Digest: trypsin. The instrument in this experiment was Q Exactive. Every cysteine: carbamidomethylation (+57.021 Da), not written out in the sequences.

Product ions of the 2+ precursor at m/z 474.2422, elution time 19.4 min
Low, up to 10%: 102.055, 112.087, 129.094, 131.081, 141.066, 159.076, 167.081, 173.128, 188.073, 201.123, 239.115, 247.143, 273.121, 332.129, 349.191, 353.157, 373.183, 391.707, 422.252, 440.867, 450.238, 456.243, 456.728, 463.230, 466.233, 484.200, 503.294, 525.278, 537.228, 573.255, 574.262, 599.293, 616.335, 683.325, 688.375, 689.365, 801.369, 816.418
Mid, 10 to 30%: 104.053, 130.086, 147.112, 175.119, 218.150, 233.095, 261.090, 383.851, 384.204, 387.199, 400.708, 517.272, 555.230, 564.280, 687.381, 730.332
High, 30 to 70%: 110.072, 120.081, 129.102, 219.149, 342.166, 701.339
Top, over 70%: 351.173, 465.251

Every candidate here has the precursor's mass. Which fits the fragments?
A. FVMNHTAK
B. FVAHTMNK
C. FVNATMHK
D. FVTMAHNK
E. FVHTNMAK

Choice E (FVHTNMAK). Compare the matched b and y ions: 8 for A, 6 for B, 6 for C, 6 for D and 13 for E.

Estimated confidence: 0.99
Interpreted peaks: {"y6²⁺": 351.17, "imm(F)": 120.08, "y6": 701.34, "a2": 219.15, "y1-H2O": 129.10, "imm(H)": 110.07, "y6-H2O²⁺": 342.17, "y1": 147.11, "y5": 564.28, "y1-NH3": 130.09, "imm(M)": 104.05, "y7²⁺": 400.71, "y2": 218.15, "b3": 384.20, "b6": 730.33, "y4": 463.23, "y6-H2O": 683.33, "b2": 247.14, "internal-HTNM": 484.20, "b5": 599.29, "internal-HT": 239.12, "b7": 801.37, "internal-HTN": 353.16, "y3": 349.19, "y2-NH3": 201.12}